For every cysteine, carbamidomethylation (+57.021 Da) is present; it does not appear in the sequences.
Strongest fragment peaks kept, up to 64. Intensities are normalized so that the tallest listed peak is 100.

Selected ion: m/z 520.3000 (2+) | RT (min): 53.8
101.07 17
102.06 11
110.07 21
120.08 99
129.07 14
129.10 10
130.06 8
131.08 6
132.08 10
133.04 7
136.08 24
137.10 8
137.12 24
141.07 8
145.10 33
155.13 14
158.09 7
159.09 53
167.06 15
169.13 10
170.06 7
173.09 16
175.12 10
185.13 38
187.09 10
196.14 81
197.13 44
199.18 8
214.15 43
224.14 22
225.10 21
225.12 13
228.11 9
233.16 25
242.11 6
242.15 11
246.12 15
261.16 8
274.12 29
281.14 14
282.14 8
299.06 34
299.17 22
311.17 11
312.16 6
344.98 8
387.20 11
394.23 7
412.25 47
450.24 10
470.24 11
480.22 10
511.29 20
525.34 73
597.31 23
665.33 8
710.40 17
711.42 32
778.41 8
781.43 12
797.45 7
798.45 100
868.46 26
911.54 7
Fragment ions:
- a1, 101.07
- W immonium, 159.09
- y1, 185.13
- a2, 214.15
- b2-H2O, 224.14
- b2-NH3, 225.12
- b2, 242.15
- y2-NH3, 282.14
- y2, 299.17
- b3-H2O, 311.17
- b3-NH3, 312.16
- LSW internal, 387.20
- y3, 412.25
- p-H2O++, 511.29
- y4, 525.34
- y5, 711.42
- y6-NH3, 781.43
- y6, 798.45
- y7, 911.54
Candidates, best first:
  QLSWLINR[Label:13C(6)15N(4)] | confident
Formula: C41[13C]6H76N10[15N]4O12; Calculated mass: 1038.5850 Da; Error: +0.4 ppm; Backbone bonds with an ion: 7 of 7; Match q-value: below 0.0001; From protein: Lysine-specific demethylase 2B (KDM2B, Q8NHM5); Position in protein: 1140-1147; Taxon: Homo sapiens; Observed mass: 1038.585 Da; Order taken from the database: none

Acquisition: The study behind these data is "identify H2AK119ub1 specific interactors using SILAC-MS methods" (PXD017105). Sampled organism(s): Homo sapiens. The sample: strain: HEK293T; material: nuclear extract pull-down; extract: mononucleosome pull-down, in-gel digest; bait: H2AK119ub1 mononucleosome and unmodified H2A mononucleosome mixed. Enzymatic digestion was performed using trypsin. The fragmentation method was HCD, and the measurements were made on Q Exactive.